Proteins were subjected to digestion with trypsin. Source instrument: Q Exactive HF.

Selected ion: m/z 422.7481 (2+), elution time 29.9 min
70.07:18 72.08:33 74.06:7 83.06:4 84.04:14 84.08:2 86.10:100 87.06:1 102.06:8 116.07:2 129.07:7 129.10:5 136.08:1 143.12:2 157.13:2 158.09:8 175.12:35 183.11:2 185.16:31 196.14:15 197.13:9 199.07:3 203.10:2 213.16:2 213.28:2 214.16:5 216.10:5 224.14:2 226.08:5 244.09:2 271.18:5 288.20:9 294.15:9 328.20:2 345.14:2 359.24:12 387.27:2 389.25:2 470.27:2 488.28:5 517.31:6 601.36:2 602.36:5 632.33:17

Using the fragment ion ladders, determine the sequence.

Taking the precursor at m/z 422.7481 with its charge of 2+, we get a neutral mass of 843.482 Da.

Stepping through the y ions from the C-terminus, beginning from water plus a proton (19.018):
y1 175.12: +156.10 = R
y2 288.20: +113.08 = L/I
y3 359.24: +71.04 = A
y4 488.28: +129.04 = E
y5 601.36: +113.08 = L/I
Remaining mass between the last y ion and MH+: 243.13 = perhaps D + K, or R + S (order unknown)

Partial sequence: (243.13 Da)LEALR. Any L could be I.

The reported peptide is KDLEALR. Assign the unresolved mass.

The gap of 243.13 is KD, calculated 243.122.
Calculated mass 843.481 Da; observed 843.482 Da.

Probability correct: 99%
Fragment annotation:
84.04: E-H2O immonium
84.08: K-NH3 immonium
86.10: L/I immonium
102.06: E immonium
158.09: y1-NH3+
175.12: y1+
271.18: y2-NH3+
288.20: y2+
359.24: y3+
470.27: y4-H2O+
488.28: y4+
601.36: y5+